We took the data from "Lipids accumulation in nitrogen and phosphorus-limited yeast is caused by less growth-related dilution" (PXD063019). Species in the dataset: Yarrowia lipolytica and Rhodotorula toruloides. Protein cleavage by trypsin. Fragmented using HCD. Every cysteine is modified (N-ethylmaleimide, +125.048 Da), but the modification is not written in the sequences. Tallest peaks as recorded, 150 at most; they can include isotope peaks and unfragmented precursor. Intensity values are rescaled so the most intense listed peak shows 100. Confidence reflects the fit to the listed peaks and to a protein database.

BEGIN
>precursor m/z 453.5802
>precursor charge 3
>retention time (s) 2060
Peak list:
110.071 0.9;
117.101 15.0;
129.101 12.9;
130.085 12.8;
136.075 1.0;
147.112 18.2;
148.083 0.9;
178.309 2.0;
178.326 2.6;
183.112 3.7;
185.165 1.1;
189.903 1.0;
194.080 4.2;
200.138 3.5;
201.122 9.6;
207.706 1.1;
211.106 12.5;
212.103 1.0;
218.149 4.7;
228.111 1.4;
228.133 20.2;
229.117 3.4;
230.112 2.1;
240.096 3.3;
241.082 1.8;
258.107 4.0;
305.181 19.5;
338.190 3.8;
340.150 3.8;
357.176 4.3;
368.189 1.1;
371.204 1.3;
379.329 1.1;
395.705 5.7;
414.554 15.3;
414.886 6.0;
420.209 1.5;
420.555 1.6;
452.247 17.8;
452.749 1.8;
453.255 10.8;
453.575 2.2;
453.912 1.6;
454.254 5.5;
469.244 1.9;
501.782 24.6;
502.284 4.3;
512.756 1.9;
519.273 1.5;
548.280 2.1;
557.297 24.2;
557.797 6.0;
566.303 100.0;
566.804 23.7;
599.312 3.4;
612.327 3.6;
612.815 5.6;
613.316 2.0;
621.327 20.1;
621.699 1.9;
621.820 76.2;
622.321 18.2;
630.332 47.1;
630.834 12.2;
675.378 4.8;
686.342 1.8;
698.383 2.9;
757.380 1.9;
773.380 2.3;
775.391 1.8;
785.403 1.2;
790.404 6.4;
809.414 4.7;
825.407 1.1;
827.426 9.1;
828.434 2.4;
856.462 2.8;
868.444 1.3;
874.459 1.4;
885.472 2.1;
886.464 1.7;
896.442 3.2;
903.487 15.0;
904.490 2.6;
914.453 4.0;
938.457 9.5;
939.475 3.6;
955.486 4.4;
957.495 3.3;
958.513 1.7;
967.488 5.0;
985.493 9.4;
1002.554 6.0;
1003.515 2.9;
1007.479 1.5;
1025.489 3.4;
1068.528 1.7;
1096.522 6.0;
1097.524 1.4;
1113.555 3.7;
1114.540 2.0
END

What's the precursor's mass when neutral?
The m/z less the proton mass (1.00728), all multiplied by 3, is 1357.719 Da.

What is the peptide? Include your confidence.
VQEVLDRVDSAK
Confidence: 99%

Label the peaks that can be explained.
566.303: y10^2+
621.820: y11-NH3^2+
630.332: y11^2+
501.782: y9^2+
557.297: y10-H2O^2+
566.804: y10^2+ 13C
228.133: b2
621.327: y11-H2O^2+
305.181: y3
147.112: y1
622.321: y11-NH3^2+ 13C
903.487: y8
129.101: y1-H2O
130.085: y1-NH3
211.106: b2-NH3
630.834: y11^2+ 13C
201.122: y2-NH3
790.404: y7
557.797: y10-H2O^2+ 13C
1002.554: y9
395.705: y7^2+
675.378: y6
218.149: y2
357.176: b3
502.284: y9^2+ 13C
258.107: int(QE)
340.150: b3-NH3
338.190: y6^2+
200.138: a2
229.117: int(EV)
240.096: int(QE-H2O)
904.490: y8 13C
773.380: y7-NH3
230.112: int(QE-CO)
885.472: y8-H2O
886.464: y8-NH3
420.555: y11^3+
519.273: y5
420.209: y4
371.204: int(DRV)